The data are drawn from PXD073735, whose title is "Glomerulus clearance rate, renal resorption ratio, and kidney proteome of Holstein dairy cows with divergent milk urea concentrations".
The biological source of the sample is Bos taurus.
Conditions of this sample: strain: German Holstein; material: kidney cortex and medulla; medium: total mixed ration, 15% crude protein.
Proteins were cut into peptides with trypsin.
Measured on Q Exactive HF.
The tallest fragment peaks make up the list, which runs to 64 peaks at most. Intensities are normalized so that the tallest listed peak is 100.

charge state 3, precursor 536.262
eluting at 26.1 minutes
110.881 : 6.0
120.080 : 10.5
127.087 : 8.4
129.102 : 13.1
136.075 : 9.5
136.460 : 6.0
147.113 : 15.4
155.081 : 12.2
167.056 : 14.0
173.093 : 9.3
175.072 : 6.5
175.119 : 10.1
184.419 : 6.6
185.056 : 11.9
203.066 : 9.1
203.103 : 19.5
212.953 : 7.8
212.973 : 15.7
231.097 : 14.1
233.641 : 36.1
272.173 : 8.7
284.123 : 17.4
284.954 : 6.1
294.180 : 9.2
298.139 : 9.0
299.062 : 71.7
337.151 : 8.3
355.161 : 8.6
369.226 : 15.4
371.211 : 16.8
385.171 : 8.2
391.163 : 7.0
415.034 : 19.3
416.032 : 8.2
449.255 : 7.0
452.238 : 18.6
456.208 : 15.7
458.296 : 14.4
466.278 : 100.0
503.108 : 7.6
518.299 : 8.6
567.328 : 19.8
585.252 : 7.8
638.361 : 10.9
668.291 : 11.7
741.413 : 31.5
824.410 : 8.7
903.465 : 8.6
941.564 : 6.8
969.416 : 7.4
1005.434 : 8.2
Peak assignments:
175.119: y1 +R
272.173: y2 +P
369.226: y3 +P
466.278: y4 +P
233.641: y4++
567.328: y5 +T
638.361: y6 +A
231.097: b2 +TE
385.171: b4 +GP
456.208: b5 +A
585.252: b6 +E
969.416: b10
449.255: y4-NH3
903.465: y9-H2O
452.238: y9-H2O++
668.291: b7-H2O
203.103: a2
127.087: int GP-CO
155.081: int GP
173.093: int AT
284.123: int EGP
298.139: int PAE
355.161: int EGPA
Interpretation: TEGPAETPGEATPPPR
Match probability: 0.99
Other possibilities: none close
Mods: none | Intensity explained: 51% | Protein's organism: Bos taurus | Neutral mass: 1605.764 Da | Order not fixed by the main ion series: T1-E2, G3-P4, T7-E10